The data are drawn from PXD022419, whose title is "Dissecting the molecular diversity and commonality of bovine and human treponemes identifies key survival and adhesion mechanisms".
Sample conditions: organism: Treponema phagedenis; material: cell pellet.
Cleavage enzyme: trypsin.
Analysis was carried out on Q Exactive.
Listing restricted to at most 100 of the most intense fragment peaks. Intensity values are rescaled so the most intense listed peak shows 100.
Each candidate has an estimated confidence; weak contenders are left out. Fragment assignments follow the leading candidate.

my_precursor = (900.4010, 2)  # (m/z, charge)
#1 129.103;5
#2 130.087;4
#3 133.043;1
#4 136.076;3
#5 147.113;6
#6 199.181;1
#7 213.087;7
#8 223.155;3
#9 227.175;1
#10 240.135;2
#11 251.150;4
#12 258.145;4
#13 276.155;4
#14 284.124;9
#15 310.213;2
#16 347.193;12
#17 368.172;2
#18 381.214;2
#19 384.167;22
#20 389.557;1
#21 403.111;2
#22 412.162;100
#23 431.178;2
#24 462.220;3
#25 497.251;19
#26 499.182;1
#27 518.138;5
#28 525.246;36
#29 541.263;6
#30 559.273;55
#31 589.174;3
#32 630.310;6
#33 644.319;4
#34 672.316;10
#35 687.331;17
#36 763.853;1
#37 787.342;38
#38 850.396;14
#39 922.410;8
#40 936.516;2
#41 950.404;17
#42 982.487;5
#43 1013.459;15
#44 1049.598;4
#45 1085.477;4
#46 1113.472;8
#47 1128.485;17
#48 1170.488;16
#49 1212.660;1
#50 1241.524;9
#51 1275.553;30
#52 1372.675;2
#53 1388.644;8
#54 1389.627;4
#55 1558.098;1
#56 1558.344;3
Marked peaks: 147.113 -> y1 +K | 276.155 -> y2 +E | 347.193 -> y3 +A | 462.220 -> y4 +D | 559.273 -> y5 +P | 630.310 -> y6 +A | 687.331 -> y7 +G | 850.396 -> y8 +Y | 1013.459 -> y9 +Y | 1128.485 -> y10 +D | 1275.553 -> y11 +F | 1388.644 -> y12 +L | 412.162 -> b3 +[Gln->pyro-Glu]-QYH | 525.246 -> b4 +L | 672.316 -> b5 +F | 787.342 -> b6 +D | 950.404 -> b7 +Y | 1113.472 -> b8 +Y | 1170.488 -> b9 +G | 1241.524 -> b10 +A | 129.103 -> y1-H2O | 130.087 -> y1-NH3 | 258.145 -> y2-H2O | 541.263 -> y5-H2O | 384.167 -> a3 | 497.251 -> a4 | 644.319 -> a5 | 922.410 -> a7 | 1085.477 -> a8 | 213.087 -> internal PD | 223.155 -> internal HL-CO | 251.150 -> internal HL | 284.124 -> internal APD | 499.182 -> internal DYYG | 136.076 -> immonium Y
Top candidate: [Gln->pyro-Glu]-QYHLFDYYGAPDAEK
Est. probability: 0.99
Chemical formula: C85H110N18O26 | Calculated monoisotopic mass: 1798.7839 Da | Matched intensity: 92% | Bond coverage: 12 of 14 | Measured neutral mass: 1798.787 Da | Order taken from the database: Q1-H3